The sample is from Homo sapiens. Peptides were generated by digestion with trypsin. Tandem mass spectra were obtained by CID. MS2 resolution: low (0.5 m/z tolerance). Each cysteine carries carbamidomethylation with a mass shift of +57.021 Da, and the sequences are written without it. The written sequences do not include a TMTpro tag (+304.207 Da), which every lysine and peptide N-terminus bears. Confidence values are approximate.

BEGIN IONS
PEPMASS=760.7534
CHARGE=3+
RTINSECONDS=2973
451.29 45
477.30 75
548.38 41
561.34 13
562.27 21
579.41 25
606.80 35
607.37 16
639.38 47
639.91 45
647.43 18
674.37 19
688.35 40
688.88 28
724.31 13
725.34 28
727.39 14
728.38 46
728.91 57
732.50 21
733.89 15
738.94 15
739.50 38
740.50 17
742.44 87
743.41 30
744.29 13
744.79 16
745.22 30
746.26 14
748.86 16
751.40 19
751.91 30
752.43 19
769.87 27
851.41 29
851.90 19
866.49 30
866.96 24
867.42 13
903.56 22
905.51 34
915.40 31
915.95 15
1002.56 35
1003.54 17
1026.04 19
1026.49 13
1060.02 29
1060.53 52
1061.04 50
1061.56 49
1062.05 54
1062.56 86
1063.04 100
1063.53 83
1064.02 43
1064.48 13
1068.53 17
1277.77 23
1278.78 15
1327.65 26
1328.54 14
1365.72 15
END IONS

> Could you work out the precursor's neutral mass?
Using (m/z − 1.00728) × 3, the mass is 2279.238 Da.

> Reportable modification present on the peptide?
No reportable modification.

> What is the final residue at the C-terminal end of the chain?
Lysine, symbol K.

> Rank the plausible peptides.
KTDVCYYYQK 0.99

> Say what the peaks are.
y3 742.44
b3++ 477.30
y1 451.29
b6++ 688.35
b5++ 606.80
y4 905.51
b9++ 915.40
y3 isotope 743.41
b8++ 851.41
y3-NH3 725.34
b7++ 769.87
y7 1327.65
y2 579.41
y2-NH3 562.27
y5 1068.53
y7 isotope 1328.54
y2-H2O 561.34

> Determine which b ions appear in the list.
b3, b5, b6, b7, b8 and b9.